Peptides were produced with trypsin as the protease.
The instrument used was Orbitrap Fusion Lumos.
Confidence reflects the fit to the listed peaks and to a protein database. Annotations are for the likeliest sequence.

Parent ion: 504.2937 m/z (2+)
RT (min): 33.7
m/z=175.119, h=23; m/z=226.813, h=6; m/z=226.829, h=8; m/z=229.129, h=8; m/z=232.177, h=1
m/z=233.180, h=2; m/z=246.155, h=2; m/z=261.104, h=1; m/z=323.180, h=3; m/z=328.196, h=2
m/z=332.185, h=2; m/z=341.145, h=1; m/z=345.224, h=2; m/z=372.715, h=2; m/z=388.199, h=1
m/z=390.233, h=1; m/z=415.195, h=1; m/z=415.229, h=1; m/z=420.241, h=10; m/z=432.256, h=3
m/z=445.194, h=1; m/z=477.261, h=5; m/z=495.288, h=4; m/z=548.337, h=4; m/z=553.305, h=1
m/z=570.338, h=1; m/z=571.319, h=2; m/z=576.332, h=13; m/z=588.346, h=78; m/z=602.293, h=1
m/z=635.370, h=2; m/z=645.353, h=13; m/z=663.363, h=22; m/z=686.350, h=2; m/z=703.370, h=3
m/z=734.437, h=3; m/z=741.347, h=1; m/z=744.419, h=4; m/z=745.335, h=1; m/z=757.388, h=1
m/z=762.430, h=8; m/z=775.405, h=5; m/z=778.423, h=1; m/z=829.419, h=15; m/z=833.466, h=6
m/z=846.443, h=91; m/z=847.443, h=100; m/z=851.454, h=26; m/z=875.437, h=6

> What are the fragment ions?
  175.119 y(1)+
  229.129 y(2)-NH3+
  246.155 y(2)+
  328.196 y(3)-NH3+
  345.224 y(3)+
  415.229 y(4)-NH3+
  420.241 b(1)+
  432.256 y(4)+
  477.261 b(2)+
  495.288 precursor-H2O++
  548.337 a(3)+
  570.338 y(6)-H2O+
  571.319 y(6)-NH3+
  576.332 b(3)+
  588.346 y(6)+
  635.370 a(4)+
  645.353 b(4)-H2O+
  663.363 b(4)+
  734.437 a(5)+
  744.419 b(5)-H2O+
  762.430 b(5)+
  833.466 b(6)+

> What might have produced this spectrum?
(tmtpro)-DGVSVAR
Certainty: 99%